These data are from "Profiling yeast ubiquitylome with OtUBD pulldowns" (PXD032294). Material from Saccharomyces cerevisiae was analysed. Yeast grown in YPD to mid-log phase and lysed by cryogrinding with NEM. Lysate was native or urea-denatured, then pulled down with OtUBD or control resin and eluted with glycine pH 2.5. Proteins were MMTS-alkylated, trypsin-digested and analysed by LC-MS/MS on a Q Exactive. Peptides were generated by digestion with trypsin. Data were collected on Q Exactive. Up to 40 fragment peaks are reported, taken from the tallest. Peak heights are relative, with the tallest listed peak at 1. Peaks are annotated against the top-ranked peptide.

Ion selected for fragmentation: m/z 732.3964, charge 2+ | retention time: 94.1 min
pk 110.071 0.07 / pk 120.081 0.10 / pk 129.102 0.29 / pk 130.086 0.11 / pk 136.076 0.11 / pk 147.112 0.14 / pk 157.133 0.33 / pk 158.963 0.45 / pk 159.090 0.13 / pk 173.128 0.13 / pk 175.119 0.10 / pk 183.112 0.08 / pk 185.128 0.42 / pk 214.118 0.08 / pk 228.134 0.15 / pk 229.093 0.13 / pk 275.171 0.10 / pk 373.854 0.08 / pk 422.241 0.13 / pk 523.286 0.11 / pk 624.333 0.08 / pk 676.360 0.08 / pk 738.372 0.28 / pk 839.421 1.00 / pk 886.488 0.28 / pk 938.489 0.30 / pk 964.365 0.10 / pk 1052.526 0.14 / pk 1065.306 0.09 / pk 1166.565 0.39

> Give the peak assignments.
  147.112 y1
  275.171 y2
  422.241 y3
  523.286 y4
  624.333 y5
  738.372 y6
  839.421 y7
  938.489 y8
  1052.526 y9
  1166.565 y10
  185.128 b2
  129.102 y1-H2O
  130.086 y1-NH3
  157.133 a2
  214.118 internal-NV
  228.134 internal-LN
  229.093 internal-NN
  120.081 Imm-F

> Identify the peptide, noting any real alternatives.
1. LALNNVTNTTFQK, firm, 99%